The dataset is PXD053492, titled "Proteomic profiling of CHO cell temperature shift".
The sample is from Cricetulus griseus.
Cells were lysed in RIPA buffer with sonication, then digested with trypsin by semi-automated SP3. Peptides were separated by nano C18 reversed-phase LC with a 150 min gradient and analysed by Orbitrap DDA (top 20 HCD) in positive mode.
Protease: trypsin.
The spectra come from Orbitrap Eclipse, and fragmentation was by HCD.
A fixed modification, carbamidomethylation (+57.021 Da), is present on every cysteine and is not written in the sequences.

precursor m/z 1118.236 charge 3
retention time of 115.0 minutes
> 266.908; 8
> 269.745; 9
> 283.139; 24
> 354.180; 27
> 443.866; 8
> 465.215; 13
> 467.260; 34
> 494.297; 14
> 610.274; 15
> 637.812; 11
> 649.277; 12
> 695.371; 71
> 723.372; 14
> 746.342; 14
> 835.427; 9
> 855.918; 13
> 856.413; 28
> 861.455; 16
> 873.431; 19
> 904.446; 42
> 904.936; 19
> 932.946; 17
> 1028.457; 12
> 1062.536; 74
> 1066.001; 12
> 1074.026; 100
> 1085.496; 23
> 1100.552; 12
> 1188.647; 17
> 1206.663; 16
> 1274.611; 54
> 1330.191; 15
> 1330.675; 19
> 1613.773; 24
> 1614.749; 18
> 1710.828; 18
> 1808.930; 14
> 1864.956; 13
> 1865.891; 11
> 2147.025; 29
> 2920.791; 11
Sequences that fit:
1. VEPGQAIPLTTVPGQGPPPGGQPDPELLQFCR (fairly high, 90%)
Modified residues: only the fixed ones
Formula: C149H234N40O46S
Theoretical neutral mass: 3351.6922 Da
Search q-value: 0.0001
Residues whose order the peaks leave open: V1-I7, P8-V12, P13-Q15, P19-Q22, P23-D24, P25-L27, Q29-R32
Labelled peaks: y4 = 610.274, y5 = 723.372, y8 = 1062.536, y10 = 1274.611, y10(2+) = 637.812, y14 = 1613.773, y15 = 1710.828, y15(2+) = 855.918, y16(2+) = 904.446, y17(2+) = 932.946, y20 = 2147.025, y20(2+) = 1074.026, b7 = 695.371, b12 = 1206.663, b12-H2O = 1188.647, int(PGQ) = 283.139, int(PGQAI) = 467.260